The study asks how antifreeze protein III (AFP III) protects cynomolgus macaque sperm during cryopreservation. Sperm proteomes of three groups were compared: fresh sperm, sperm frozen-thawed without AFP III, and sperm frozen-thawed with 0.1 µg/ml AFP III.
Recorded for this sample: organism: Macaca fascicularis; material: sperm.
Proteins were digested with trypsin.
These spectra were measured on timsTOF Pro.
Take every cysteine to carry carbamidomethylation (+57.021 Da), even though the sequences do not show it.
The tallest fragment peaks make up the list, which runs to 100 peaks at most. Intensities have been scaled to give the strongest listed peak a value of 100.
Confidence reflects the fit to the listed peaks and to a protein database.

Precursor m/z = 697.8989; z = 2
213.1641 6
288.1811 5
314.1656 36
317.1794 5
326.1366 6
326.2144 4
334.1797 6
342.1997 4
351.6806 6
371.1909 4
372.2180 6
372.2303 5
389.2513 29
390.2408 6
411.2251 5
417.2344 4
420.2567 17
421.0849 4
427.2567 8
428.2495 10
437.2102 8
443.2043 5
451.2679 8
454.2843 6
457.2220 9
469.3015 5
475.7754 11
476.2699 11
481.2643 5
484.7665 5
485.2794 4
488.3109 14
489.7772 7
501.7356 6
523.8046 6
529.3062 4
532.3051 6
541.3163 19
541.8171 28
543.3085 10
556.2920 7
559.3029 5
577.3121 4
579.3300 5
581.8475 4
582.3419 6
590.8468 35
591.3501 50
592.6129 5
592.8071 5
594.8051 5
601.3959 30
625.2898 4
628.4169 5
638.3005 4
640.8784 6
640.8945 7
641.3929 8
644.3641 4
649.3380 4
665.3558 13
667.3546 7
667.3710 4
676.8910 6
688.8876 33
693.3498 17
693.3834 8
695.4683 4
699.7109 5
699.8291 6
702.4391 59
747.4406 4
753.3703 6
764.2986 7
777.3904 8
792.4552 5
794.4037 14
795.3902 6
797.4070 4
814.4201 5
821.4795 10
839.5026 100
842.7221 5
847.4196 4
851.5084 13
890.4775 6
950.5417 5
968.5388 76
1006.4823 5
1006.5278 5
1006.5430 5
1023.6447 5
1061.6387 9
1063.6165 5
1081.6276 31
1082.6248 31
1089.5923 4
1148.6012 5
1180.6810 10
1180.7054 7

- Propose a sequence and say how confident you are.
  DVVLEHTIVTLR 99%

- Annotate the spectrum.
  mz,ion
389.2513,y3
488.3109,y4
601.3959,y5
702.4391,y6
839.5026,y7
420.2567,y7^2
968.5388,y8
484.7665,y8^2
1081.6276,y9
541.3163,y9^2
1180.7054,y10
590.8468,y10^2
314.1656,b3
427.2567,b4
556.2920,b5
693.3498,b6
794.4037,b7
1006.5430,b9
372.2180,y3-NH3
821.4795,y7-H2O
950.5417,y8-H2O
475.7754,y8-H2O^2
476.2699,y8-NH3^2
1063.6165,y9-H2O
532.3051,y9-H2O^2
581.8475,y10-H2O^2
582.3419,y10-NH3^2
1089.5923,b10-H2O
665.3558,a6
688.8876,prec-H2O^2
342.1997,int VLE
591.3501,y10^2+i
1082.6248,y9+i

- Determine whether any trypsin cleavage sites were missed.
  No, none.

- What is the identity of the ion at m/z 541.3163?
  m/z 541.3163 is y9^2: the last 9 residues (LEHTIVTLR), charge 2+.

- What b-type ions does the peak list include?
  b3, b4, b5, b6, b7 and b9.

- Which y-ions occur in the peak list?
  y3, y4, y5, y6, y7, y8, y9 and y10.